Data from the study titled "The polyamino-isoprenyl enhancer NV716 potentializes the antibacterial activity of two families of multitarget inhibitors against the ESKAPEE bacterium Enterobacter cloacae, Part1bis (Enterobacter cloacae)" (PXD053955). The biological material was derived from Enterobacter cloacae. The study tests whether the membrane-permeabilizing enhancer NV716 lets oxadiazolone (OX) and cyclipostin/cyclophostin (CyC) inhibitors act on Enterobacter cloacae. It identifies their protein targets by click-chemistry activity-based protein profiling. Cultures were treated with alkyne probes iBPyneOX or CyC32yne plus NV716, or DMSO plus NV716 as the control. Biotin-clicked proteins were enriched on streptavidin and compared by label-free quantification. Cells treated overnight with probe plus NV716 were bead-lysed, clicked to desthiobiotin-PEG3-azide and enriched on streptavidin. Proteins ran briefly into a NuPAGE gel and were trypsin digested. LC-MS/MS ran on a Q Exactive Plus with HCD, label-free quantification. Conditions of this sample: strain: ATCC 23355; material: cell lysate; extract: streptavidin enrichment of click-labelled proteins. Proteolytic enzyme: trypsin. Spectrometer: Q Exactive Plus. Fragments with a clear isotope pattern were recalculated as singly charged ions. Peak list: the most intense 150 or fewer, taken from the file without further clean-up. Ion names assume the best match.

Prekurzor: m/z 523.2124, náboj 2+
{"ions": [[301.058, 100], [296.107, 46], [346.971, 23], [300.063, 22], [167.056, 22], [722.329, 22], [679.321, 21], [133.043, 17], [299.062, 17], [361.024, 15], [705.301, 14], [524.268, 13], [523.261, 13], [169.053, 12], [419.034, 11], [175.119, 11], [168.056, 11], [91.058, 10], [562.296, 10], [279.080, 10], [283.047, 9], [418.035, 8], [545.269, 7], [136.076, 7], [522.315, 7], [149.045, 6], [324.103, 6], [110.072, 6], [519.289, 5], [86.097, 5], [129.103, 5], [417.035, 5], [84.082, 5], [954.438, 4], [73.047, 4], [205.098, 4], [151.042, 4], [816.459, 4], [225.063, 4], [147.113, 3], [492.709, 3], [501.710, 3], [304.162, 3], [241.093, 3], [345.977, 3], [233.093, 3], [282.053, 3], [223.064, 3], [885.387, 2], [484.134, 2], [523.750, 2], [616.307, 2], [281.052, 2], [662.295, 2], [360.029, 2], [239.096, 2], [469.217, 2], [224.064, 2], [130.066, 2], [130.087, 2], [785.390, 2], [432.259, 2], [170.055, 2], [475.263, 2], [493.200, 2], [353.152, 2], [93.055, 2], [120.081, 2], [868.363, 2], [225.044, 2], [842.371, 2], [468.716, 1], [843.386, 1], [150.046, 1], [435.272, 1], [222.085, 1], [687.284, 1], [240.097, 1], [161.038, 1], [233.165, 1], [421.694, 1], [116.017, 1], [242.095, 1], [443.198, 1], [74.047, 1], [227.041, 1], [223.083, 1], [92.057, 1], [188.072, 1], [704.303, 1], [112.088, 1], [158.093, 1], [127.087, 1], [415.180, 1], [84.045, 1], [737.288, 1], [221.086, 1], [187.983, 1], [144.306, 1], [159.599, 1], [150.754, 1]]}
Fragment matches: y1+ +R 175.119, y2+ +E 304.162, y3+ +K(+43.01) 475.263, y4+ +S 562.296, y5+ +C(+57.02) 722.329, y6+ +Y 885.387, y6++ 443.198, b2+ +C(+57.02)Y 324.103, b3+ +C(+57.02) 484.134, y1-NH3+ 158.093, y4-NH3+ 545.269, y5-NH3+ 705.301, y5-NH3++ 353.152, y6-NH3+ 868.363, a1+ 133.043, a2+ 296.107, imm. E-H2O 84.045, imm. R-NH3 112.088, imm. Y 136.076
Leading candidate: C(+57.02)YC(+57.02)SK(+43.01)ER
Chance of being right: 0.90
Formula: C40H64N14O15S2
Calculated monoisotopic mass: 1044.4117 Da
Mass error: -1.4 ppm
Intensity explained: 25%
Cleavages seen: 6 of 6
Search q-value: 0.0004
Precursor neutral mass: 1044.410 Da